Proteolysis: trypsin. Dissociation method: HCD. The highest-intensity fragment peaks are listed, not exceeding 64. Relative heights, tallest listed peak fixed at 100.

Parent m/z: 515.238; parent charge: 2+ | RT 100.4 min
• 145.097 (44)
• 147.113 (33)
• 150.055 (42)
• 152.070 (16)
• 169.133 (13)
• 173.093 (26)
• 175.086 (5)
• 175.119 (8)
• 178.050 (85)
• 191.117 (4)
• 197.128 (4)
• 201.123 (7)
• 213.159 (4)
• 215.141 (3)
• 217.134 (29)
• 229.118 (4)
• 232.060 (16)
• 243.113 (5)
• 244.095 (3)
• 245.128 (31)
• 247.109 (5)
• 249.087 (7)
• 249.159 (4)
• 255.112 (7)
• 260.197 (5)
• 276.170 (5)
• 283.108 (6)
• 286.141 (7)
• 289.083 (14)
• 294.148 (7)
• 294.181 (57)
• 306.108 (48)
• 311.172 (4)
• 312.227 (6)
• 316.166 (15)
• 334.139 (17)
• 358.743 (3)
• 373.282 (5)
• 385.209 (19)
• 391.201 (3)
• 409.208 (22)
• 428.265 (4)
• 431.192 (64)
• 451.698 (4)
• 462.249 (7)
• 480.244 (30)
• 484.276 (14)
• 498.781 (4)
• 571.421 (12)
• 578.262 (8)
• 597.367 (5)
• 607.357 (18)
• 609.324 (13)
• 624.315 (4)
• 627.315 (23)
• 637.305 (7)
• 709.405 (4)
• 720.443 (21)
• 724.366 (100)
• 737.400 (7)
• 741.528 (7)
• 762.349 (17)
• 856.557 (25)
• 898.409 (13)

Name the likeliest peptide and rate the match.
MSSPFADFK (99%)

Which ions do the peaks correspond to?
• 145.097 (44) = ?
• 147.113 (33) = y1
• 150.055 (42) = ?
• 152.070 (16) = ?
• 169.133 (13) = ?
• 173.093 (26) = ?
• 175.086 (5) = ?
• 175.119 (8) = ?
• 178.050 (85) = ?
• 191.117 (4) = ?
• 197.128 (4) = ?
• 201.123 (7) = ?
• 213.159 (4) = ?
• 215.141 (3) = ?
• 217.134 (29) = ?
• 229.118 (4) = ?
• 232.060 (16) = ?
• 243.113 (5) = ?
• 244.095 (3) = ?
• 245.128 (31) = ?
• 247.109 (5) = ?
• 249.087 (7) = ?
• 249.159 (4) = ?
• 255.112 (7) = ?
• 260.197 (5) = ?
• 276.170 (5) = y2-H2O
• 283.108 (6) = ?
• 286.141 (7) = ?
• 289.083 (14) = ?
• 294.148 (7) = ?
• 294.181 (57) = y2
• 306.108 (48) = b3
• 311.172 (4) = ?
• 312.227 (6) = ?
• 316.166 (15) = PFA internal
• 334.139 (17) = FAD internal
• 358.743 (3) = ?
• 373.282 (5) = ?
• 385.209 (19) = ?
• 391.201 (3) = y3-H2O
• 409.208 (22) = y3
• 428.265 (4) = ?
• 431.192 (64) = PFAD internal
• 451.698 (4) = ?
• 462.249 (7) = ?
• 480.244 (30) = y4
• 484.276 (14) = ?
• 498.781 (4) = ?
• 571.421 (12) = ?
• 578.262 (8) = PFADF internal
• 597.367 (5) = ?
• 607.357 (18) = ?
• 609.324 (13) = ?
• 624.315 (4) = ?
• 627.315 (23) = y5
• 637.305 (7) = ?
• 709.405 (4) = ?
• 720.443 (21) = ?
• 724.366 (100) = y6
• 737.400 (7) = ?
• 741.528 (7) = ?
• 762.349 (17) = ?
• 856.557 (25) = ?
• 898.409 (13) = ?

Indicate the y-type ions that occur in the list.
y1, y2, y3, y4, y5 and y6.

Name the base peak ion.
mz=724.366; ion=y6; description=the last 6 residues (PFADFK), charge 1+